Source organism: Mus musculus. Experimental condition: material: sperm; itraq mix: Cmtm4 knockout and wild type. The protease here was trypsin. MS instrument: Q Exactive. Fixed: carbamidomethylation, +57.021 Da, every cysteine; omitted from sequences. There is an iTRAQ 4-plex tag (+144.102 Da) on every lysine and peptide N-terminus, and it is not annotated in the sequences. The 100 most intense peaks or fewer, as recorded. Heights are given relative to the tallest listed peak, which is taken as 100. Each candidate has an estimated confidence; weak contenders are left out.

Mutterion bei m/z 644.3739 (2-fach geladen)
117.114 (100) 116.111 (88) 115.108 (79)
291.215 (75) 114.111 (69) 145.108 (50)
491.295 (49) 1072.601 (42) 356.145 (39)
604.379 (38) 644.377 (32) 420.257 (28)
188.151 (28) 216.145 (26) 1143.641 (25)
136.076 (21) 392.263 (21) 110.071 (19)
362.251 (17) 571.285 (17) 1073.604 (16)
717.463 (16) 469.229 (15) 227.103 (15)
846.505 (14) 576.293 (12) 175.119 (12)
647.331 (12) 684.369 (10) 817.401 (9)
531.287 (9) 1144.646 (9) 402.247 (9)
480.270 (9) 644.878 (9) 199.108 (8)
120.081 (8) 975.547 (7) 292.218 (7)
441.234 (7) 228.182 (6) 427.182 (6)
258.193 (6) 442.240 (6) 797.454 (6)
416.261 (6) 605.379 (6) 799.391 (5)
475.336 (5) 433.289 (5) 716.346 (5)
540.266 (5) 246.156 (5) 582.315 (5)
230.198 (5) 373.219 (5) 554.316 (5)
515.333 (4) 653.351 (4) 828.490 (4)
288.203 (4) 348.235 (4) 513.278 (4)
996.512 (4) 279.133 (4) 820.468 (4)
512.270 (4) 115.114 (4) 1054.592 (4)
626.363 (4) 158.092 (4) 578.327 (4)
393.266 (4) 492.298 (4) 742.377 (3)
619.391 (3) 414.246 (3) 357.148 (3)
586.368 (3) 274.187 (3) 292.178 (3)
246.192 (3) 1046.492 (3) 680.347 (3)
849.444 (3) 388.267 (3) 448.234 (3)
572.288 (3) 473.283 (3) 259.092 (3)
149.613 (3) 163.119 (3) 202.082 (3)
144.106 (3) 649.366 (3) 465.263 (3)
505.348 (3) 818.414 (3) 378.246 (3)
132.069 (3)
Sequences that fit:
1) APEEILAEK	99%
Modifications: only the fixed ones; Monoisotopic mass: 1286.7326 Da; Error: +0.5 ppm; Matched intensity: 72%; Bonds covered: 8 of 8; Measured neutral mass: 1286.733 Da
Peak identities: 114.111 -> tag reporter; 115.108 -> tag reporter; 115.114 -> tag reporter; 116.111 -> tag reporter; 117.114 -> tag reporter; 145.108 -> cleaved tag; 188.151 -> a1; 199.108 -> int. PE-CO; 216.145 -> b1; 227.103 -> int. PE; 259.092 -> int. EE; 274.187 -> y1-NH3; 291.215 -> y1; 292.218 -> y1 isotope; 356.145 -> int. PEE; 357.148 -> int. PEE isotope; 402.247 -> y2-H2O; 414.246 -> a3; 420.257 -> y2; 469.229 -> int. PEEI; 473.283 -> y3-H2O; 491.295 -> y3; 492.298 -> y3 isotope; 571.285 -> b4; 572.288 -> b4 isotope; 582.315 -> int. PEEIL; 586.368 -> y4-H2O; 604.379 -> y4; 605.379 -> y4 isotope; 644.377 -> prec++; 644.878 -> prec++ isotope; 653.351 -> int. PEEILA; 684.369 -> b5; 717.463 -> y5; 797.454 -> b6; 828.490 -> y6-H2O; 846.505 -> y6; 975.547 -> y7; 1054.592 -> y8-H2O; 1072.601 -> y8; 1073.604 -> y8 isotope